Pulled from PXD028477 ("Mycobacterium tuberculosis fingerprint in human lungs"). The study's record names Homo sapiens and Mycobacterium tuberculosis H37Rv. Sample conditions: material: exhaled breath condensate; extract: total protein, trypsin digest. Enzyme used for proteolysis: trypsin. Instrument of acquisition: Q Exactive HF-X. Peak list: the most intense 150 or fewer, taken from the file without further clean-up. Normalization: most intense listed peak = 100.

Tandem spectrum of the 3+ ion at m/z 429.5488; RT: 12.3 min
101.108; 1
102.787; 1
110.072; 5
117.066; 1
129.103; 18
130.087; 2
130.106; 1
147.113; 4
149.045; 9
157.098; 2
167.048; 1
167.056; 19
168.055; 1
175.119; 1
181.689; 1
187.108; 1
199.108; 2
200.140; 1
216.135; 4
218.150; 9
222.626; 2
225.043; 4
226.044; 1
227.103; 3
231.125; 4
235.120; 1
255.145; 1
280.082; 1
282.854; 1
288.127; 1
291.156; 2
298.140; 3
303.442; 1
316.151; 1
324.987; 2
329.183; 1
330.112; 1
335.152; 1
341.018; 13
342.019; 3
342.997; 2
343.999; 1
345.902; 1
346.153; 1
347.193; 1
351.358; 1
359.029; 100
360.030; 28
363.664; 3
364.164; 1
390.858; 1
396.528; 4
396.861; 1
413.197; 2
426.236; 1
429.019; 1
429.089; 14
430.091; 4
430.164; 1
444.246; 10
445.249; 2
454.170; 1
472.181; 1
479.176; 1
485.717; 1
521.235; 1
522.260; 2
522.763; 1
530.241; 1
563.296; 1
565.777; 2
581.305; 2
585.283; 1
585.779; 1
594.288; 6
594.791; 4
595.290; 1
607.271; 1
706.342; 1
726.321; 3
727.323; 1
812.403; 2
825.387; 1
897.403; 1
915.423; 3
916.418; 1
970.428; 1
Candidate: VGSKCCKHPEAK (firm)
PTMs: none
Molecular formula: C53H91N17O16S2
Calculated monoisotopic mass: 1285.6271 Da
Precursor error: -2.0 ppm
Bonds covered: 10 of 11
Source protein: Albumin (ALB, P02768)
Position in protein: 457-468
Taxon: Homo sapiens
Precursor neutral mass: 1285.625 Da
Peak annotations: immonium K 101.108; immonium H 110.072; a2 129.103; y1-NH3 130.087; a2 iso1 130.106; y1 147.113; b2 157.098; y2-H2O 200.140; a3 216.135; y2 218.150; y4^2 222.626; y5^2 291.156; internal PEA 298.140; y3-H2O 329.183; internal HPE-H2O 346.153; y3 347.193; internal HPE 364.164; y11^3 396.528; y11^3 iso1 396.861; b8-H2O^2 413.197; y4-H2O 426.236; y4 444.246; y4 iso1 445.249; internal CCKH 472.181; y9^2 522.260; y9^2 iso1 522.763; y5-H2O 563.296; y10^2 565.777; y5 581.305; y11-H2O^2 585.283; y11^2 594.288; y11^2 iso1 594.791; y11^2 iso2 595.290; b7 706.342; y7 812.403; b8-H2O 825.387; y8-H2O 897.403; y8 915.423; y8 iso1 916.418